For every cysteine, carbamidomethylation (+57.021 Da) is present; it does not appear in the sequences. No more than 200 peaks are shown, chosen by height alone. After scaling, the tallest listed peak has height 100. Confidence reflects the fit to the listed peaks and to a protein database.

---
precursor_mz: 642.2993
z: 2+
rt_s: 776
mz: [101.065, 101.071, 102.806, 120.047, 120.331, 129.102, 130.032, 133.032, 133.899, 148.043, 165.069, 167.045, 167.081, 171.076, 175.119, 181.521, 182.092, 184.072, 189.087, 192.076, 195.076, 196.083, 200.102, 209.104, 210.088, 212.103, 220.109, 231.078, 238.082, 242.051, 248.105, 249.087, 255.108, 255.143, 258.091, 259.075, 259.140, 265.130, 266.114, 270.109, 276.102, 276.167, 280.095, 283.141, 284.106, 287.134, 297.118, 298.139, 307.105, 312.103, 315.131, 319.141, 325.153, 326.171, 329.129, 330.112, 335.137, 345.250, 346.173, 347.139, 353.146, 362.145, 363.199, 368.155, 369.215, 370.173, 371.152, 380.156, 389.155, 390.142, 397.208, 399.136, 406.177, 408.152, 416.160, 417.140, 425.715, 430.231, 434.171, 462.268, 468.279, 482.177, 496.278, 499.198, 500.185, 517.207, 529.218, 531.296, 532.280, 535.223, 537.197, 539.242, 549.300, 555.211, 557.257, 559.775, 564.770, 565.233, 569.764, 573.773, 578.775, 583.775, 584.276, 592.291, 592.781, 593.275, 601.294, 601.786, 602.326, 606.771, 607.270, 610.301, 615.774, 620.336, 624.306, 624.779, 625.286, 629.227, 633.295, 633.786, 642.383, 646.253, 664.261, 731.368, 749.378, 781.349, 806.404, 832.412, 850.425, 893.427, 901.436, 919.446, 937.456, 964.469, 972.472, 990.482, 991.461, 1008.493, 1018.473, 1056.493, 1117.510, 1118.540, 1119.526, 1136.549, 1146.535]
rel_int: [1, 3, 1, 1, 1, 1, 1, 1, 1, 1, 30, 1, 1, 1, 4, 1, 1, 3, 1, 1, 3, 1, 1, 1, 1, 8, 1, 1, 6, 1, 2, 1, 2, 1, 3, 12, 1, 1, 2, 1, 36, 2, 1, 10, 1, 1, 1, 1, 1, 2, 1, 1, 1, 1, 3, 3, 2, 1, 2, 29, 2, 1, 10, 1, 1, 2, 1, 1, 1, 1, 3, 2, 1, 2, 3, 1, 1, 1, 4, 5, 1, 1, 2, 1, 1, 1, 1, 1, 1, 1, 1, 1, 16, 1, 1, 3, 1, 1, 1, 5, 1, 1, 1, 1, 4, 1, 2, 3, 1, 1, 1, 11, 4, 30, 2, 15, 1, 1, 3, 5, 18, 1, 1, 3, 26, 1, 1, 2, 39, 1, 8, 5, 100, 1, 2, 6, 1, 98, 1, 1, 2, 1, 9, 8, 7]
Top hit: M[Oxidation]QASTEASVSTR [almost certain]
Molecular formula: C49H86N16O22S
Monoisotopic mass: 1282.5823 Da
Intensity explained: 74%
Cleavages seen: 11 of 11
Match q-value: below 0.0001
Source protein: Transmembrane protein (TGME49_216180, A0A125YZ88)
Position in protein: 133-144
Taxon: Toxoplasma gondii
Stretches of unproven order: none
Identified fragments:
175.119,y1
276.167,y2
363.199,y3
462.268,y4
549.300,y5
620.336,y6
749.378,y7
850.425,y8
425.715,y8^2
937.456,y9
1008.493,y10
1136.549,y11
276.102,b2
347.139,b3
434.171,b4
535.223,b5
664.261,b6
259.140,y2-17
346.173,y3-17
602.326,y6-18
731.368,y7-18
832.412,y8-18
919.446,y9-18
990.482,y10-18
991.461,y10-17
1118.540,y11-18
1119.526,y11-17
559.775,y11-18^2
212.103,b2-64
258.091,b2-18
259.075,b2-17
283.141,b3-64
329.129,b3-18
330.112,b3-17
370.173,b4-64
416.160,b4-18
417.140,b4-17
517.207,b5-18
646.253,b6-18
120.047,a1
248.105,a2
319.141,a3
406.177,a4
610.301,parent-64^2
633.295,parent-18^2
633.786,parent-17^2
171.076,internal ST-18
189.087,internal ST
200.102,internal QA
287.134,internal QAS
101.071,immonium Q

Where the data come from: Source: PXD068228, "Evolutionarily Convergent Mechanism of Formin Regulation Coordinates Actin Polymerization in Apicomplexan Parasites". Sample organism: Toxoplasma gondii ME49. The sample: strain: ME49; extract: in-gel tryptic digest. Peptides were generated by digestion with trypsin. Data acquired on Orbitrap Eclipse.